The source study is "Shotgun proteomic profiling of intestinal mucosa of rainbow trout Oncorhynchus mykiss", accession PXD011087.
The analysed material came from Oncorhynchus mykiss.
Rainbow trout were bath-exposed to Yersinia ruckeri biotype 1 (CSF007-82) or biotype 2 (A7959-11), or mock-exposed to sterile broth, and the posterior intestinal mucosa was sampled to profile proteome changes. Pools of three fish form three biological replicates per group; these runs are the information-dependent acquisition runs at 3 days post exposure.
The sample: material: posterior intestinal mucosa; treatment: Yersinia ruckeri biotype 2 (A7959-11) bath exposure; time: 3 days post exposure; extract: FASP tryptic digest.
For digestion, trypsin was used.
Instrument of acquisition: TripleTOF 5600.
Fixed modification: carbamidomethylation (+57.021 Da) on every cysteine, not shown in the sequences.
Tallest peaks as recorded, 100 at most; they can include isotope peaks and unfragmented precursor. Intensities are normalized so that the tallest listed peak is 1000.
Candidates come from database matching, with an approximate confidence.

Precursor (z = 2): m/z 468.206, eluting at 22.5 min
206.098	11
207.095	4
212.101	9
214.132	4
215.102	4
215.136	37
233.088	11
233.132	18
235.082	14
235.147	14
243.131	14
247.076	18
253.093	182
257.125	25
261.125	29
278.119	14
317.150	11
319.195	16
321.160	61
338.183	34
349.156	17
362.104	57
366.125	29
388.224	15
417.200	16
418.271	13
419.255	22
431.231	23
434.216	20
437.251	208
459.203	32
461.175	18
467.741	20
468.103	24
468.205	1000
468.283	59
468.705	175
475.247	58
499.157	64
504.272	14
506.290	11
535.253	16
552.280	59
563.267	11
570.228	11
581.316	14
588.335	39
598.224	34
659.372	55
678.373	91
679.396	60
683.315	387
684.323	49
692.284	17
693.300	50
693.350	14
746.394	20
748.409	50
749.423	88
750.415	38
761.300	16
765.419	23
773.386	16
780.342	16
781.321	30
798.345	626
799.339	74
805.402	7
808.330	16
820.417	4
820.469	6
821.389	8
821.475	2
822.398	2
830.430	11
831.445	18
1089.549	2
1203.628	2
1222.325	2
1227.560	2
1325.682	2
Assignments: 338.183 y(2)+, 437.251 y(3)+, 552.280 y(4)+, 683.315 y(5)+, 798.345 y(6)+, 253.093 b(2)+, 499.157 b(4)+, 598.224 b(5)+, 761.300 b(6)+, 321.160 y(2)-NH3+, 535.253 y(4)-NH3+, 780.342 y(6)-H2O+, 781.321 y(6)-NH3+, 235.082 b(2)-H2O+, 366.125 b(3)-H2O+, 459.203 p-H2O++, 468.205 p++, 215.102 DV internal, 247.076 DM internal, 362.104 DMD internal, 468.705 p++ isotope, 684.323 y(5)+ isotope
Suggested sequence: HDMDVYR
Chance of being right: 0.99
Formula: C39H58N12O13S
Backbone bonds with an ion: 6 of 6
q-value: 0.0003
Neutral mass: 934.397 Da